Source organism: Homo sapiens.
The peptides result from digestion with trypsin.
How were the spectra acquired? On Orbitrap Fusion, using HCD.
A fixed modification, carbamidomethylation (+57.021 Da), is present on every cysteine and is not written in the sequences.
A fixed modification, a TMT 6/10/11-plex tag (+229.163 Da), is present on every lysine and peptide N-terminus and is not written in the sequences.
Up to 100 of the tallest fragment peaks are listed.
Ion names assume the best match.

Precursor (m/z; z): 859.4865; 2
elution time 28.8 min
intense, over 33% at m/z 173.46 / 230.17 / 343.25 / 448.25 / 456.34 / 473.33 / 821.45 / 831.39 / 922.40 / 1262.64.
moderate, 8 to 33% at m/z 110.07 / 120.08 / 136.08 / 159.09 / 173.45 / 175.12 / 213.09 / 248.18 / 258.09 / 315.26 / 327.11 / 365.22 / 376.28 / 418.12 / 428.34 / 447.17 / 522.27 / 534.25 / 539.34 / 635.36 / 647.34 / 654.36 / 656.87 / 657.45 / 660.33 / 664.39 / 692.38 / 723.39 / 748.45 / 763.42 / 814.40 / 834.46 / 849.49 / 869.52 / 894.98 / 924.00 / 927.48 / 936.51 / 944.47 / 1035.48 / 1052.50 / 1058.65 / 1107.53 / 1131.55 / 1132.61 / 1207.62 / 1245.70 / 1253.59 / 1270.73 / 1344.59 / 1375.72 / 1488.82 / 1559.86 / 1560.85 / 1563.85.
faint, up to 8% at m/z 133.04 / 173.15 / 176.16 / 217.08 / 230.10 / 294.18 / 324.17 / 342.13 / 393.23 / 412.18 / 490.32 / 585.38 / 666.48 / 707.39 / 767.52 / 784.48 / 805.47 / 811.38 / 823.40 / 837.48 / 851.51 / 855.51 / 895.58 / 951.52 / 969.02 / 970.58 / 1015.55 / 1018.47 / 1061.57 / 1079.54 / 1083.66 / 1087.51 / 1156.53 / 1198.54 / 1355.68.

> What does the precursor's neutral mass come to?
1716.958 Da [(m/z − 1.00728) × 2].

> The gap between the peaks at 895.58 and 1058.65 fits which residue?
The difference is 163.07, which corresponds to tyrosine (Y), residue mass 163.06.

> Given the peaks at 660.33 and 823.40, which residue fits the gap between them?
Observed difference: 163.07. Matching residue: tyrosine (Y). Residue mass: 163.06.

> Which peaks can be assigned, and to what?
175.12 = y1, 448.25 = y4, 660.33 = y6, 823.40 = y7, 1052.50 = y9, 1262.64 = y11, 1375.72 = y12, 343.25 = b1, 456.34 = b2, 666.48 = b4, 767.52 = b5, 895.58 = b6, 1058.65 = b7, 1270.73 = b9, 1035.48 = y9-NH3, 315.26 = a1, 428.34 = a2, 136.08 = Imm-Y, 230.17 = whole tag

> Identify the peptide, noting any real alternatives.
LLPLTQYPDSSVR (very strong, 99%)

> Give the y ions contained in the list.
y1, y4, y6, y7, y9, y11 and y12.